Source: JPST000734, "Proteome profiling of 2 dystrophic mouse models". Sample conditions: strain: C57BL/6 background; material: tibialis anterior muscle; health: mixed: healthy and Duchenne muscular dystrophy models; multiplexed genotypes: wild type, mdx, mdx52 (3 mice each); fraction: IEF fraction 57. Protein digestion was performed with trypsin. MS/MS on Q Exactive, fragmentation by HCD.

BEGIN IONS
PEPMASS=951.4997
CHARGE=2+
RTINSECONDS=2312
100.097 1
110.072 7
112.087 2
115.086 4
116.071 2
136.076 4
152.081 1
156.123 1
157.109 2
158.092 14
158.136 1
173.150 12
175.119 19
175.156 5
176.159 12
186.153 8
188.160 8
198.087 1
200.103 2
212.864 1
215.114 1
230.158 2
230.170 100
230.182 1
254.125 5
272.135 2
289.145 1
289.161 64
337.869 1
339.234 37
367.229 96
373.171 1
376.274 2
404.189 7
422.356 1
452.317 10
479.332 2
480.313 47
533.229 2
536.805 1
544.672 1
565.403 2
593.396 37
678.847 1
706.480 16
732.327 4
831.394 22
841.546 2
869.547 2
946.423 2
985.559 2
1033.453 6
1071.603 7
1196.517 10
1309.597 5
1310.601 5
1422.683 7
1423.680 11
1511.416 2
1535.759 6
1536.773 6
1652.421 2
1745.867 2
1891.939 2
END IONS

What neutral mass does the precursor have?
The neutral mass is 1900.985 Da, from (m/z − 1.00728) × 2.

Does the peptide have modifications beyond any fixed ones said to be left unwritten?
Affirmative: a TMT 6/10/11-plex tag on the N-terminus.

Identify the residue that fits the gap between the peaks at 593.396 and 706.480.
The difference is 113.084, which corresponds to leucine or isoleucine (L/I), residue mass 113.084.

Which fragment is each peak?
m/z 175.119: y(1) +R
m/z 289.161: y(3) +GG
m/z 404.189: y(4) +D
m/z 533.229: y(5) +E
m/z 732.327: y(7) +AQ
m/z 831.394: y(8) +V
m/z 946.423: y(9) +D
m/z 1033.453: y(10) +S
m/z 1196.517: y(11) +Y
m/z 1309.597: y(12) +I
m/z 1422.683: y(13) +L
m/z 1535.759: y(14) +I
m/z 367.229: b(1) +(tmt)-H
m/z 480.313: b(2) +I
m/z 593.396: b(3) +L
m/z 706.480: b(4) +I
m/z 869.547: b(5) +Y
m/z 1071.603: b(7) +SD
m/z 157.109: y(1)-H2O
m/z 158.092: y(1)-NH3
m/z 215.114: y(2)-NH3
m/z 272.135: y(3)-NH3
m/z 339.234: a(1)
m/z 452.317: a(2)
m/z 565.403: a(3)
m/z 841.546: a(5)
m/z 200.103: internal AQ
m/z 373.171: internal SDVA
m/z 110.072: immonium H
m/z 112.087: immonium R-NH3
m/z 136.076: immonium Y
m/z 230.170: intact tag
m/z 1310.601: y(12) M+1
m/z 1423.680: y(13) M+1
m/z 1536.773: y(14) M+1

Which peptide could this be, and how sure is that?
(tmt)-HILIYSDVAQEDGGR
Confidence in the match: high

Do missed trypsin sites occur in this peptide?
The peptide contains none.

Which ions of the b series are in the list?
b1, b2, b3, b4, b5 and b7.